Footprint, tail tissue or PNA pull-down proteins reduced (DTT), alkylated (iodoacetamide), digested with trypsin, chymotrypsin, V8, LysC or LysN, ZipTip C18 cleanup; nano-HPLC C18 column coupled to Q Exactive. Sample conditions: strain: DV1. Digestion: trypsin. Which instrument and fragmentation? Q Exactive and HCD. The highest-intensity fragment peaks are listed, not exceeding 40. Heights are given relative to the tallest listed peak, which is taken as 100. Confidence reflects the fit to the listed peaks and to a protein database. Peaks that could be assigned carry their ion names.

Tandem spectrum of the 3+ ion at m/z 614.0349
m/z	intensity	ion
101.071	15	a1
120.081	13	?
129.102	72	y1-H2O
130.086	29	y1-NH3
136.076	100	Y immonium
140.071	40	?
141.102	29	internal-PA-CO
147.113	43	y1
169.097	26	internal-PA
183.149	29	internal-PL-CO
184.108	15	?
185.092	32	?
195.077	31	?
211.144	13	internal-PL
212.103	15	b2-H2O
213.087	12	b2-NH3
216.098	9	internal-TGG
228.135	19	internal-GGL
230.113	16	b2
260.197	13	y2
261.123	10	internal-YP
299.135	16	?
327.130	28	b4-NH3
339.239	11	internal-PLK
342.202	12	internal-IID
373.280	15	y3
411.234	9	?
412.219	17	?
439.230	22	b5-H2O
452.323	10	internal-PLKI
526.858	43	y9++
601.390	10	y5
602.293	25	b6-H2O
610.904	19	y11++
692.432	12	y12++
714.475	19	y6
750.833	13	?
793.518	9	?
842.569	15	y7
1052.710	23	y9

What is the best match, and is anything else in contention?
QTGGLYPAPLKIIDLLK
Confidence in the match: very strong

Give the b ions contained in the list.
b2.

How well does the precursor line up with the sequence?
The theoretical value, m/z 614.0363, yields a relative error of -2.2 ppm.

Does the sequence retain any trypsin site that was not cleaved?
1, namely after K11.